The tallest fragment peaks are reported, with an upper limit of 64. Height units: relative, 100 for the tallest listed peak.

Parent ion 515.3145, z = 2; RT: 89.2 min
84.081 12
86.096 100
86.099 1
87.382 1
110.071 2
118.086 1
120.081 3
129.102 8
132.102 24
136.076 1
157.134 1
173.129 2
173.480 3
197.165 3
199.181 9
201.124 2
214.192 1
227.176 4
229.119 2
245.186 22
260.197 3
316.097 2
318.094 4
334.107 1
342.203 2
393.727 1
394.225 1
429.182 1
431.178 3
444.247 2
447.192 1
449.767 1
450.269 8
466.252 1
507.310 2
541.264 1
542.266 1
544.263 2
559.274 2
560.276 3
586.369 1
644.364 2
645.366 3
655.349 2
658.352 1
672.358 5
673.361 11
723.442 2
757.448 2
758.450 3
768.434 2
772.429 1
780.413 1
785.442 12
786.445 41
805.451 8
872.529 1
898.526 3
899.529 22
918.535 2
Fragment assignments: [(132.10, "y1+ +L"), (245.19, "y2+ +L"), (444.25, "b4+"), (559.27, "b5+ +D"), (672.36, "b6+ +L"), (785.44, "b7+ +I"), (898.53, "b8+ +L"), (449.77, "b8++"), (541.26, "b5-H2O+"), (214.19, "a2+"), (644.36, "a6+"), (757.45, "a7+"), (173.13, "LS-CO internal"), (201.12, "LS internal"), (229.12, "DL internal"), (318.09, "SDD internal"), (431.18, "LSDD internal"), (84.08, "imm(K-NH3)"), (86.10, "imm(L/I)")]
Sequence: KLSDDLILL (prob. 0.98)
Modified residues: none
Elemental formula: C47H84N10O15
Monoisotopic mass: 1028.6118 Da
Precursor mass error: +2.6 ppm
Protein: Mediator of RNA polymerase II transcription subunit 13 (MED13, Q9UHV7)
Protein positions: 1183-1191
Precursor neutral mass: 1028.614 Da
Stretches of unproven order: K1-D4
Another precursor seems to contribute: LLDMSLVKL/2 at m/z 516.31, with b2+ 227.18, y2+ 260.20, b3+ 342.20, b5+ 560.28, b6+ 673.36, b7+ 772.43, y7+ 805.45, y8+ 918.54

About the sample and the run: Taxonomy: Homo sapiens. Conditions of this sample: run type: fraction series; strain: SK-N-MC expressing HLA-A*02:01; material: cells; health: Ewing sarcoma; treatment: interferon gamma; dose: 100 IU/mL; time: 24 h; extract: HLA class I peptides (bb7.2 immunoprecipitation); fraction: 4. Enzyme: none (no digestion step). Fragmentation by HCD; spectra measured on Orbitrap Fusion.